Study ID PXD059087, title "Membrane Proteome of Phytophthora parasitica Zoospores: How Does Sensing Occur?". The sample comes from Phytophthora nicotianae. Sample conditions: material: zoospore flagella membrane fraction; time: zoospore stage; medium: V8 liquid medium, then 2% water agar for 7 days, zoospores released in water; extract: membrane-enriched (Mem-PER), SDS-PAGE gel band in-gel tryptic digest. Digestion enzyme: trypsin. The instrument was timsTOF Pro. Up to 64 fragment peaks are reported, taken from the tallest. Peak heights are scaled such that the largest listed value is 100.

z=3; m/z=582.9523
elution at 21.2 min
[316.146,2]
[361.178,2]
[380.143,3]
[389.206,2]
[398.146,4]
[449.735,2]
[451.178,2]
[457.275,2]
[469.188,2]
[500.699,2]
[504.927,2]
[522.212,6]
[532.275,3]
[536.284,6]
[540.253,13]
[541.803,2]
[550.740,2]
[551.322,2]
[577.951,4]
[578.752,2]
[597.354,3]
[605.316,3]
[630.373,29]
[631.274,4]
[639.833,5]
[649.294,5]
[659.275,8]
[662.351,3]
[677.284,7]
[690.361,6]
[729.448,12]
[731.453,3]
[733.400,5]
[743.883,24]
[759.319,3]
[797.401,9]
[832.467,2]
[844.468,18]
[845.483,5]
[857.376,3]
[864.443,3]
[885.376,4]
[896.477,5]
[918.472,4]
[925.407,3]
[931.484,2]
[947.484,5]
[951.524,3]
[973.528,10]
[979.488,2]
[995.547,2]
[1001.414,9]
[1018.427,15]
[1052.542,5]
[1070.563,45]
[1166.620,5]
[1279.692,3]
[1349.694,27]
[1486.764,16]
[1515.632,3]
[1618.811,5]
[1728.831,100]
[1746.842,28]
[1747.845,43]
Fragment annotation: 1070.56 y(9), 1747.85 prec 13C, 630.37 y(5), 1746.84 prec, 1349.69 y(12), 743.88 y(13)^2, 844.47 y(7), 1486.76 y(13), 729.45 y(6), 659.28 b(6)-18, 677.28 b(6), 522.21 b(5)-18, 1052.54 y(9)-18, 639.83 y(11)^2, 398.15 b(3), 885.38 b(8)-18, 380.14 b(3)-18, 469.19 b(4), 500.70 b(9)-18^2, 578.75 b(11)-18^2, 451.18 b(4)-18
Top candidate: EMHAAHPEDVGVIWR, 99%
Mods: none; Explained intensity: 52%; Bonds covered: 7 of 14; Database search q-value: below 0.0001; Observed mass: 1745.835 Da; Stretches of unproven order: E1-M2, A5-H6, P7-E8, G11-R15